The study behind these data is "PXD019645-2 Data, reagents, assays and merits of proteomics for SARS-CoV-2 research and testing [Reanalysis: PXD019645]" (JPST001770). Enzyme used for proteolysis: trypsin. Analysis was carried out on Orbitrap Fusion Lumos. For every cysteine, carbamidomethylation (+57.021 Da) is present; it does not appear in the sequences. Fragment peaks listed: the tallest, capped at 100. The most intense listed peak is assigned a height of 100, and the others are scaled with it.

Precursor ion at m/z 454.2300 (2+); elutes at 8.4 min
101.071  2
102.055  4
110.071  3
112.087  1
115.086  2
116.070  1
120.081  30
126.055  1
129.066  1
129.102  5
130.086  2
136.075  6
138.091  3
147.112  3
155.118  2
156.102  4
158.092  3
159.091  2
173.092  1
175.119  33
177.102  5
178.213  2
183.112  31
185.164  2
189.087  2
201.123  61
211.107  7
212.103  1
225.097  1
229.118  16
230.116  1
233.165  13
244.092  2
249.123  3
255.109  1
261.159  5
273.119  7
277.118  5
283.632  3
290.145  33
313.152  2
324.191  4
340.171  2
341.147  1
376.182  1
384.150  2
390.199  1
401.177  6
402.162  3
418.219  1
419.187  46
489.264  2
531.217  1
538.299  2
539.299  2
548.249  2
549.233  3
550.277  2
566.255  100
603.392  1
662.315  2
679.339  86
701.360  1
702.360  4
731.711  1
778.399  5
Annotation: 175.119 y1 | 290.145 y2 | 419.187 y3 | 566.255 y4 | 283.632 y4^2+ | 679.339 y5 | 340.171 y5^2+ | 229.118 b2 | 489.264 b4 | 158.092 y1-NH3 | 273.119 y2-NH3 | 401.177 y3-H2O | 402.162 y3-NH3 | 548.249 y4-H2O | 549.233 y4-NH3 | 662.315 y5-NH3 | 211.107 b2-H2O | 324.191 b3-H2O | 102.055 a1 | 201.123 a2 | 233.165 internal LF-CO | 249.123 internal FE-CO | 261.159 internal LF | 277.118 internal FE | 390.199 internal LFE | 112.087 immonium R-NH3 | 120.081 immonium F
Rank 1: EVLFEDR [99%]
Formula: C40H62N10O14 | Error: +0.8 ppm | Bond coverage: 5 of 6 | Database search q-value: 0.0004 | Neutral mass: 906.445 Da | Residues the ladder does not order: E1-V2